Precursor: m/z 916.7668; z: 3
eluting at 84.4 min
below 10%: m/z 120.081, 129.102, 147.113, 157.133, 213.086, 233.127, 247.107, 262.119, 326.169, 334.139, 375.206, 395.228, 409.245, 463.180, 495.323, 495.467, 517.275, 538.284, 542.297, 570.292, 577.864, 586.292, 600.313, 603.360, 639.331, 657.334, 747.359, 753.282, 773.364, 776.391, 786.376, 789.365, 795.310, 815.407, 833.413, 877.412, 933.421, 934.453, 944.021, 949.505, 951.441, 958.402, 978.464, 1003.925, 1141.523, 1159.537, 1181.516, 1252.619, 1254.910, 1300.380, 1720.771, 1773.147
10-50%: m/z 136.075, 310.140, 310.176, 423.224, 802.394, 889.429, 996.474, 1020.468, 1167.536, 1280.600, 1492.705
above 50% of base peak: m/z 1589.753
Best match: ALFNASATGYYPPDLFMSYTEVYK, 0.99
PTMs: none
Molecular formula: C130H182N26O38S
Precursor error: -1.6 ppm
Matched intensity: 74%
Bonds covered: 15 of 23
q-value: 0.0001
Measured neutral mass: 2747.279 Da
Order not fixed by the main ion series: A1-A5, S6-T8, P13-L15
Peak assignments:
  1589.753 y13
  136.075 imm Y
  889.429 y7
  1020.468 y8
  1492.705 y12
  1167.536 y9
  310.140 int(PPD)
  423.224 int(PPDL)
  310.176 y2
  996.474 b10
  802.394 y6
  639.331 y5
  1159.537 b11
  120.081 imm F
  815.407 b9-18
  657.334 b7-18
  1141.523 b11-18
  833.413 b9
  570.292 int(PPDLF)
  978.464 b10-18
  786.376 y13-18^2
  776.391 b8
  517.275 b5
  538.284 y4
  326.169 int(PDL)
  409.245 y3
  147.113 y1
  213.086 int(PD)
  586.292 b6-18
  157.133 a2
  129.102 y1-18
  262.119 int(FN)

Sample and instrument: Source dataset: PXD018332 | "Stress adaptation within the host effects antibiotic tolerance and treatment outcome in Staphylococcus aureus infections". Material from Staphylococcus aureus was analysed. Sample details: extract: insoluble protein fraction, trypsin digest. Protease: trypsin. Mass spectrometer used: Q Exactive.